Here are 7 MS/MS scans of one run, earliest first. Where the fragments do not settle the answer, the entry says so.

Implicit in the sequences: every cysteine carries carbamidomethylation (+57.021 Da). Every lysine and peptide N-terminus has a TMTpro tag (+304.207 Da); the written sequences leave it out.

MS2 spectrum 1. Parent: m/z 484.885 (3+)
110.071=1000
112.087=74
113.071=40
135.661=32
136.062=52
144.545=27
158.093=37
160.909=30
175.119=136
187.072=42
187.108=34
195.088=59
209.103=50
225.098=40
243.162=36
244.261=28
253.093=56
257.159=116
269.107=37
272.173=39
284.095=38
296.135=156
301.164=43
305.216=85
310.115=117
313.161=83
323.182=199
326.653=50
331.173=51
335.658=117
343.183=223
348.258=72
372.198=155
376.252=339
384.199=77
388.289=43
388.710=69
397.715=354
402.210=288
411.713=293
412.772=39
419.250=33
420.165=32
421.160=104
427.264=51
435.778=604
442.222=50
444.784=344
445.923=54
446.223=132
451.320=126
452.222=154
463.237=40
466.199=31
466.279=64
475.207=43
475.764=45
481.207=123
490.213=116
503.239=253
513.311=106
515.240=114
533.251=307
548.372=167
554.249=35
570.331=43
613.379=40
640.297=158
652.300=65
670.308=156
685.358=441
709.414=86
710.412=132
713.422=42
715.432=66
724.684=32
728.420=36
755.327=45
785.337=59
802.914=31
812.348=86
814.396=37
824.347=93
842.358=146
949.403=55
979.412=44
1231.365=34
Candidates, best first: {"AHGDHMASS[Phospho]R": "60%", "AHGDHMAS[Phospho]SR": "35%"}
Localization is not certain.
Protein: Probable ATP-dependent RNA helicase DDX20 (DDX20, Q9UHI6) | Location: 488-497
Identified fragments, assuming the first: 110.071 -> imm(H), 112.087 -> imm(R-17), 158.093 -> y1-17, 175.119 -> y1, 195.088 -> HG internal, 225.098 -> DH-28 internal, 253.093 -> DH internal, 257.159 -> b2^2, 269.107 -> HM internal, 305.216 -> tag ion, 310.115 -> HGD internal, 331.173 -> y3-98, 335.658 -> y6-98^2, 343.183 -> b4^2, 348.258 -> a1, 376.252 -> b1, 402.210 -> y4-98, 411.713 -> b5^2, 452.222 -> precursor-98^3, 490.213 -> y9-98^2, 513.311 -> b2, 533.251 -> y5-98, 570.331 -> b3, 670.308 -> y6-98, 685.358 -> b4, 785.337 -> y7-98, 842.358 -> y8-98, 979.412 -> y9-98

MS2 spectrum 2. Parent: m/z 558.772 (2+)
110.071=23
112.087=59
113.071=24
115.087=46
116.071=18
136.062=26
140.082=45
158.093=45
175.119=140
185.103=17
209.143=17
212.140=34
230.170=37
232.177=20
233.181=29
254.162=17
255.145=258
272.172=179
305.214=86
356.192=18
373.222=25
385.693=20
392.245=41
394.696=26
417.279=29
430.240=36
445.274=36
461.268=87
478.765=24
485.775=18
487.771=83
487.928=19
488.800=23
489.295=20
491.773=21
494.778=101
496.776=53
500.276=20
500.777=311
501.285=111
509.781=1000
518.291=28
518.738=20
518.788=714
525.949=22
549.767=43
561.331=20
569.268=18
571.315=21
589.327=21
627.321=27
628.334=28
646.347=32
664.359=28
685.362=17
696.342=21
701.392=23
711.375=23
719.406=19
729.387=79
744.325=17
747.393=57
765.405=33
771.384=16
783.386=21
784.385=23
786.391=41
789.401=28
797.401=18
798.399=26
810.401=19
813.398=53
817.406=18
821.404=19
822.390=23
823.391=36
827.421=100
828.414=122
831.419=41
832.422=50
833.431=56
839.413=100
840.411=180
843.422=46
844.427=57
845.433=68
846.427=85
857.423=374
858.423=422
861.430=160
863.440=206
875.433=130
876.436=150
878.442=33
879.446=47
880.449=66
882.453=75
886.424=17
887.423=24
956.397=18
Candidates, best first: {"SS[Phospho]GAGTPR": "95%"}
Monoisotopic mass: 1115.5297 Da | Bonds covered: 5 of 7 | Protein: RNA-binding protein MEX3D (MEX3D, Q86XN8) | Location: 505-512
Identified fragments: 112.087 -> imm(R-17), 158.093 -> y1-17, 175.119 -> y1, 254.162 -> y2-18, 255.145 -> y2-17, 272.172 -> y2, 305.214 -> tag ion, 356.192 -> y3-17, 373.222 -> y3, 392.245 -> b1, 430.240 -> y4, 461.268 -> b2-98, 509.781 -> precursor-98^2, 518.291 -> b3-98, 549.767 -> precursor-18^2, 589.327 -> b4-98, 627.321 -> y7-98, 646.347 -> b5-98, 744.325 -> b5, 747.393 -> b6-98

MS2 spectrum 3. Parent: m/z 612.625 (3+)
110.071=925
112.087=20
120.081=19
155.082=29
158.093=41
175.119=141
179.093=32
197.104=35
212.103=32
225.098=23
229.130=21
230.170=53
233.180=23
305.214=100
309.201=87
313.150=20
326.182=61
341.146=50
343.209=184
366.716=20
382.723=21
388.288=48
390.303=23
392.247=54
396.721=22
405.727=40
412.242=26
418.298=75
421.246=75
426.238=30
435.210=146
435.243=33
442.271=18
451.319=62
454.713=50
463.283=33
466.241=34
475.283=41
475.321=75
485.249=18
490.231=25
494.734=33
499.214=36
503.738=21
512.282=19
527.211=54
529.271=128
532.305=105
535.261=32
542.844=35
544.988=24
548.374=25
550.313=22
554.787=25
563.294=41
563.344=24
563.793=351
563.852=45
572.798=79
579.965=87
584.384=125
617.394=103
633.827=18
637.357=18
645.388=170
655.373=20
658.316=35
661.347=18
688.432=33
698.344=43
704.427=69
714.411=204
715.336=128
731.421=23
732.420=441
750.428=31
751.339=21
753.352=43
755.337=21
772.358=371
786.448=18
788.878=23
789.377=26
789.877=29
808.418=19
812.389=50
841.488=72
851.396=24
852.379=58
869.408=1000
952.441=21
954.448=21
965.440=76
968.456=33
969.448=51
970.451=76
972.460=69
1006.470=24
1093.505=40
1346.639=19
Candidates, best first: {"SAS[Phospho]LSHPGGEGEPAR": "90%", "SASLS[Phospho]HPGGEGEPAR": "5%"}
Localization is not certain.
Monoisotopic mass: 1834.8535 Da | Bonds covered: 11 of 14 | Protein: Protein Shroom1 (SHROOM1, Q2M3G4) | Location: 186-200
Identified fragments, assuming the first: 110.071 -> imm(H), 112.087 -> imm(R-17), 155.082 -> PG internal, 158.093 -> y1-17, 175.119 -> y1, 197.104 -> SH-28 internal, 212.103 -> PGG internal, 225.098 -> SH internal, 229.130 -> y2-17, 305.214 -> tag ion, 326.182 -> y3-17, 341.146 -> PGGE internal, 343.209 -> y3, 392.247 -> b1, 435.210 -> y9^2, 435.243 -> b6-98^2, 463.283 -> b2, 494.734 -> y10-18^2, 503.738 -> y10^2, 512.282 -> b8-98^2, 527.211 -> PGGEGE internal, 529.271 -> y5, 532.305 -> b3-98, 579.965 -> precursor-98^3, 633.827 -> b11-98^2, 645.388 -> b4-98, 658.316 -> y6, 698.344 -> b12-98^2, 715.336 -> y7, 732.420 -> b5-98, 755.337 -> y8-17, 772.358 -> y8, 812.389 -> b5-18, 851.396 -> y9-18, 852.379 -> y9-17, 869.408 -> y9, 1006.470 -> y10, 1093.505 -> y11, 1346.639 -> y14-98

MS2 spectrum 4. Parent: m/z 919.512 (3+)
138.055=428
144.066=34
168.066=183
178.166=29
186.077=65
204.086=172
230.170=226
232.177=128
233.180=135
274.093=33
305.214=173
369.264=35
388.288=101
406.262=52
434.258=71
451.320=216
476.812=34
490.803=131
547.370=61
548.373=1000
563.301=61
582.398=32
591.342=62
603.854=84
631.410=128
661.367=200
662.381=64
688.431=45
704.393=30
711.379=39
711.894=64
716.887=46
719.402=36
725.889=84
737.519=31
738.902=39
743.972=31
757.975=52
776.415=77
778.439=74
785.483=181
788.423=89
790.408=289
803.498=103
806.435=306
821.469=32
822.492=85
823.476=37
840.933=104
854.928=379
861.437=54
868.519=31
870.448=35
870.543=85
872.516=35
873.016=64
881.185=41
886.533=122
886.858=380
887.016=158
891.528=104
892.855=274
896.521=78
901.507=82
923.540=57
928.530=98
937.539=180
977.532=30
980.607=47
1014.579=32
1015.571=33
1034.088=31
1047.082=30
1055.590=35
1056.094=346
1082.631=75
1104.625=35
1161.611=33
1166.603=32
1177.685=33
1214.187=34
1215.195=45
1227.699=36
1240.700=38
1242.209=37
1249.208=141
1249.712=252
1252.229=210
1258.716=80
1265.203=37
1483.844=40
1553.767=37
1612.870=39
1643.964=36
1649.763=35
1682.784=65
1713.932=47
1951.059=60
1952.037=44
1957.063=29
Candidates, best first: {"EESKKEETPGT[Phospho]PK": "98%"}
Monoisotopic mass: 2755.5151 Da | Bonds covered: 10 of 12 | Protein: Translocation protein SEC62 (SEC62, Q99442) | Location: 148-160
Identified fragments: 305.214 -> tag ion, 406.262 -> a1, 434.258 -> b1, 451.320 -> y1, 548.373 -> y2, 563.301 -> b2, 631.410 -> y3-98, 688.431 -> y4-98, 711.379 -> y3-18, 757.975 -> b5^2, 785.483 -> y5-98, 822.492 -> b6^2, 886.533 -> y6-98, 886.858 -> precursor-98^3, 887.016 -> b7^2, 928.530 -> b8-18^2, 937.539 -> b8^2, 1014.579 -> b10^2, 1015.571 -> y7-98, 1056.094 -> b11-98^2, 1082.631 -> b4, 1104.625 -> b12-98^2, 1643.964 -> b6

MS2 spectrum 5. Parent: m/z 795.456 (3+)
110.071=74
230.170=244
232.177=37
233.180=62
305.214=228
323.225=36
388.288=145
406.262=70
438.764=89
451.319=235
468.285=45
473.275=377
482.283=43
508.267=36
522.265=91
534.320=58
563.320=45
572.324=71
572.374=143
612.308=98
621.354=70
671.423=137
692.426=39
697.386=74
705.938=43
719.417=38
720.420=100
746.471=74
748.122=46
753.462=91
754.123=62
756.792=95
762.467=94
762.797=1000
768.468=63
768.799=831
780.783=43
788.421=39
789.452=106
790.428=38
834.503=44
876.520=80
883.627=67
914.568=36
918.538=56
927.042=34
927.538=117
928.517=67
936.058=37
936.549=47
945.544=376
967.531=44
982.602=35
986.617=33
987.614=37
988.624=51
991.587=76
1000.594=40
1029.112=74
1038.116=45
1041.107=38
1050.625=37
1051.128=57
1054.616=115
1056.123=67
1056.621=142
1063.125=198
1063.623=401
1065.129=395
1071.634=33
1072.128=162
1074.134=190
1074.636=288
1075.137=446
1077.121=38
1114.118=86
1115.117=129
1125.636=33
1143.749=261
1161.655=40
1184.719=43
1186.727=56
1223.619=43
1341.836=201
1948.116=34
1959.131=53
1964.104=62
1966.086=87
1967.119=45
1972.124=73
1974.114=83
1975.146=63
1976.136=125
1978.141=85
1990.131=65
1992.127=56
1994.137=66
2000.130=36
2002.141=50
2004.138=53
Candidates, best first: {"TQSVRS[Phospho]PTPYKK": "99%"}
Monoisotopic mass: 2383.3446 Da | Bonds covered: 9 of 11 | Protein: 1-phosphatidylinositol 3-phosphate 5-kinase (PIKFYVE, Q9Y2I7) | Location: 83-94
Identified fragments: 305.214 -> tag ion, 406.262 -> b1, 438.764 -> b5^2, 451.319 -> y1, 473.275 -> b6-98^2, 522.265 -> b6^2, 534.320 -> b2, 572.324 -> b8-98^2, 572.374 -> y4^2, 612.308 -> b8-18^2, 621.354 -> b3, 671.423 -> y6^2, 692.426 -> a4, 705.938 -> y7-98^2, 720.420 -> b4, 762.797 -> precursor-98^3, 789.452 -> precursor-18^3, 876.520 -> b5, 883.627 -> y2, 918.538 -> b11-98^2, 945.544 -> b6-98, 967.531 -> b11^2, 1143.749 -> y4, 1223.619 -> b8-18, 1341.836 -> y6

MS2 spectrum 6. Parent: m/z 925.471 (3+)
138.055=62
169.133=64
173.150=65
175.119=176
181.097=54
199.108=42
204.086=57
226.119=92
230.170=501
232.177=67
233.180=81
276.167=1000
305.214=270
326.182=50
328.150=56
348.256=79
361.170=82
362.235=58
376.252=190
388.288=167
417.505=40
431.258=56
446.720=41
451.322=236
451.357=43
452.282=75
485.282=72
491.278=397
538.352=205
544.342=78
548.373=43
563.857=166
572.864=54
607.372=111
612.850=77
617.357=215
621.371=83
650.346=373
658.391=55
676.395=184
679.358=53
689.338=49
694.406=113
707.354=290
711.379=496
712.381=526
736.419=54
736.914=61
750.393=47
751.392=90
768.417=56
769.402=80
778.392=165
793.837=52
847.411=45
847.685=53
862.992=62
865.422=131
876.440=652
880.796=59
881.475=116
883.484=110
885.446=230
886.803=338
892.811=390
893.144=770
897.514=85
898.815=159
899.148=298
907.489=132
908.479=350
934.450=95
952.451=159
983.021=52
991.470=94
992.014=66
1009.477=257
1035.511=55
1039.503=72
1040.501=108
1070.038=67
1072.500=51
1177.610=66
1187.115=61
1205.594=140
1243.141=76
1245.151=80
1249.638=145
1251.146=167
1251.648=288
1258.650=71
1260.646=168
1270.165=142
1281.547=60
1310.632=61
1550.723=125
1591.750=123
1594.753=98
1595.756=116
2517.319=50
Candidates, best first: {"ADSEASSGPVTEDKSS[Phospho]SK": "85%", "ADSEASSGPVTEDKS[Phospho]SSK": "15%"}
Localization is not certain.
Monoisotopic mass: 2773.3840 Da | Bonds covered: 12 of 17 | Protein: SLIT-ROBO Rho GTPase-activating protein 1 (SRGAP1, Q7Z6B7) | Location: 814-831
Identified fragments, assuming the first: 305.214 -> tag ion, 348.256 -> a1, 376.252 -> b1, 451.322 -> y1, 491.278 -> b2, 538.352 -> y2, 563.857 -> y5-98^2, 607.372 -> y3-98, 612.850 -> y5^2, 621.371 -> y6-98^2, 679.358 -> a4, 689.338 -> b4-18, 694.406 -> y4-98, 707.354 -> b4, 736.419 -> y8-98^2, 736.914 -> y8-98^2 iso1, 750.393 -> a5, 778.392 -> b5, 847.411 -> b6-18, 862.992 -> y11-98^2, 865.422 -> b6, 892.811 -> precursor-98^3, 893.144 -> precursor-98^3 iso1, 934.450 -> b7-18, 952.451 -> b7, 983.021 -> b14-18^2, 991.470 -> b8-18, 992.014 -> b14^2, 1009.477 -> b8, 1070.038 -> b16-98^2, 1177.610 -> a10, 1205.594 -> b10, 1550.723 -> b13

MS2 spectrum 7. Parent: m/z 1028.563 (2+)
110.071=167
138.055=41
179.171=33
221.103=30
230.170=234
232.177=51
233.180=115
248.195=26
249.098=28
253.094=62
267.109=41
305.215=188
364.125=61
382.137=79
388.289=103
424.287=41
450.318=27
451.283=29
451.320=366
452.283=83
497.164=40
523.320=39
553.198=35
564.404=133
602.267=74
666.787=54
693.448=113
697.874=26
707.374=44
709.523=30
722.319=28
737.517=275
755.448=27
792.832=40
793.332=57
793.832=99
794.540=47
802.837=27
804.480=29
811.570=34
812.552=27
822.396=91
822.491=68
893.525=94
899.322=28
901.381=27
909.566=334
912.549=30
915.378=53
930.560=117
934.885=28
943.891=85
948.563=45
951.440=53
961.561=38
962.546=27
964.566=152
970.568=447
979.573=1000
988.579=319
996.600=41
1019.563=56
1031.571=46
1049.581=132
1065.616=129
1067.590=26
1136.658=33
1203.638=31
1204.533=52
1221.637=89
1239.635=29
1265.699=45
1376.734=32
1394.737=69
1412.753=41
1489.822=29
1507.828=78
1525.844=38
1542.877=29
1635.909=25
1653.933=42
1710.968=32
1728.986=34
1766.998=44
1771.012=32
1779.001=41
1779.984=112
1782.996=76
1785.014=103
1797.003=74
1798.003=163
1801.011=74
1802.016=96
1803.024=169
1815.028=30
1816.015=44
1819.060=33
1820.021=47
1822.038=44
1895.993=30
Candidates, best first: {"KGDSS[Phospho]AEELK": "98%"}
Monoisotopic mass: 2055.1071 Da | Bonds covered: 9 of 9 | Protein: Large ribosomal subunit protein eL13 (RPL13, P26373) | Location: 136-145
Identified fragments: 305.215 -> tag ion, 451.320 -> y1, 564.404 -> y2, 693.448 -> y3, 697.874 -> b8-98^2, 709.523 -> a1, 737.517 -> b1, 794.540 -> b2, 804.480 -> y4-18, 822.491 -> y4, 893.525 -> y5, 909.566 -> b3, 962.546 -> y6-98, 979.573 -> precursor-98^2, 996.600 -> b4, 1019.563 -> precursor-18^2, 1049.581 -> y7-98, 1065.616 -> b5-98, 1136.658 -> b6-98, 1221.637 -> y9-98, 1265.699 -> b7-98, 1394.737 -> b8-98, 1507.828 -> b9-98

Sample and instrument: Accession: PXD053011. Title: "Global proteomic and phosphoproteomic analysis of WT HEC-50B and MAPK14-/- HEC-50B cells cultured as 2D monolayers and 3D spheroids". Origin (species): Homo sapiens. Conditions of this sample: strain: HEC-50B; material: cells; time: 12 days culture; extract: phosphopeptides (Fe-NTA enrichment); mixed conditions: wild type and MAPK14 knockout, 2D monolayer and 3D spheroid; fraction: 4. Digestion was done with trypsin. The spectra come from Orbitrap Exploris 480, and fragmentation was by HCD.